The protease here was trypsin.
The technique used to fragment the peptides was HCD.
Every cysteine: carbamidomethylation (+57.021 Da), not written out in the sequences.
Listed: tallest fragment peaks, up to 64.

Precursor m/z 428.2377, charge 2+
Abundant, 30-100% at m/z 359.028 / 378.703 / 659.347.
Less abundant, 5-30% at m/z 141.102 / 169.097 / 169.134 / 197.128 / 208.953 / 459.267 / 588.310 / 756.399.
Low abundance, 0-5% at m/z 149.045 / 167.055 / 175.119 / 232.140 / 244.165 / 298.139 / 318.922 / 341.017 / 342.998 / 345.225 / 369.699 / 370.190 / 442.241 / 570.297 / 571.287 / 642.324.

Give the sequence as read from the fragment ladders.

For precursor m/z 428.2377 and charge 2+: neutral mass 854.461 Da.

y series (read from the C-terminus; start 19.018, water plus a proton):
y1 175.119: +156.101 = R
y2 232.140: +57.021 = G
y3 345.225: +113.085 = L/I
y4 459.267: +114.042 = N
y5 588.310: +129.043 = E
y6 659.347: +71.037 = A
y7 756.399: +97.052 = P
MH+ - last y ion: 99.07 = V

We match the spectrum to VPAENLGR, calculated mass 854.461 Da. Telling L from I takes more than these masses.

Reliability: near certain
Interpreted peaks:
141.102 internal PA-CO
169.097 internal PA
169.134 a2
175.119 y1
197.128 b2
232.140 y2
298.139 internal PAE
345.225 y3
369.699 y7-H2O++
370.190 y7-NH3++
378.703 y7++
442.241 y4-NH3
459.267 y4
570.297 y5-H2O
571.287 y5-NH3
588.310 y5
642.324 y6-NH3
659.347 y6
756.399 y7